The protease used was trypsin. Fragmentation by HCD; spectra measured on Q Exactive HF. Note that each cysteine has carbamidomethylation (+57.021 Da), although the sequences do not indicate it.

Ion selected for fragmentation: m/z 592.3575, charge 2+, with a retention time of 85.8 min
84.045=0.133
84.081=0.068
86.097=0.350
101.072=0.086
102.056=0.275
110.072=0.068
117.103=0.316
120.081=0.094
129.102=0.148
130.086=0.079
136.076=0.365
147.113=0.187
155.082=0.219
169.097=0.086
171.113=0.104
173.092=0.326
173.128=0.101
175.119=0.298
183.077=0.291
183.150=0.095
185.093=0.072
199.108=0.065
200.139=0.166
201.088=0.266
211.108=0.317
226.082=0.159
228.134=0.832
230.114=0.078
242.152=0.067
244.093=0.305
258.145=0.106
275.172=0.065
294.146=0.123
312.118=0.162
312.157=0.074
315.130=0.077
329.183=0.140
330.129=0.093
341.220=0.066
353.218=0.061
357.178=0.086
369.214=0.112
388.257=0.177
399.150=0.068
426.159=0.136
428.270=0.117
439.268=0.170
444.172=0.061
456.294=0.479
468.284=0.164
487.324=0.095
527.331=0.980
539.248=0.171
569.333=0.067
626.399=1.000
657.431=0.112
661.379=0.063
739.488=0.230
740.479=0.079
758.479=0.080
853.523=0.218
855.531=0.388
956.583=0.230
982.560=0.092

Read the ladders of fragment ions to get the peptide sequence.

The 2+ precursor ion, m/z 592.3575, has neutral mass 1182.700 Da.

y series read C-terminus first; origin at water plus a proton (19.018):
y1 147.113: +128.095 = K
y2 275.172: +128.059 = Q
y3 388.257: +113.085 = L/I
y4 487.324: +99.067 = V
y6 657.431: +170.107 = a gap that may be A + V, or G + L/I (this step gives no order)
y7 758.479: +101.048 = T
y8 855.531: +97.052 = P
y9 956.583: +101.052 = T
Difference between MH+ and the last y ion: 227.12 = a gap that may be A + R, or L/I + N, or Q + V (this step gives no order)

The b series is read from the N-terminus and starts from a proton (1.007):
b2 228.134: +227.127 = a gap that may be A + R, or L/I + N, or Q + V (this step gives no order)
b3 329.183: +101.049 = T

Reading, N- to C-terminus: {227.127}TPT{170.107}VLQK (unresolved stretches are given as masses). Mass does not tell L from I, so L stands for either.

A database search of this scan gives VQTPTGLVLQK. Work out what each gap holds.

VQ accounts for the 227.127 gap (calc. 227.127).
GL accounts for the 170.107 gap (calc. 170.106).
The peptide's calculated mass is 1182.697 Da.

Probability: 99%
Peak labels: y1+ = 147.113; y2+ = 275.172; y3+ = 388.257; y4+ = 487.324; y6+ = 657.431; y7+ = 758.479; y8+ = 855.531; y8++ = 428.270; y9+ = 956.583; b2+ = 228.134; b3+ = 329.183; y1-H2O+ = 129.102; y1-NH3+ = 130.086; y2-NH3+ = 258.145; b2-NH3+ = 211.108; b3-NH3+ = 312.157; a2+ = 200.139; internal VLQ = 341.220; internal TPTG = 357.178; internal PTGL = 369.214; internal PTGLV = 468.284; imm(Q-NH3) = 84.045; imm(K-NH3) = 84.081; imm(L/I) = 86.097; imm(Q) = 101.072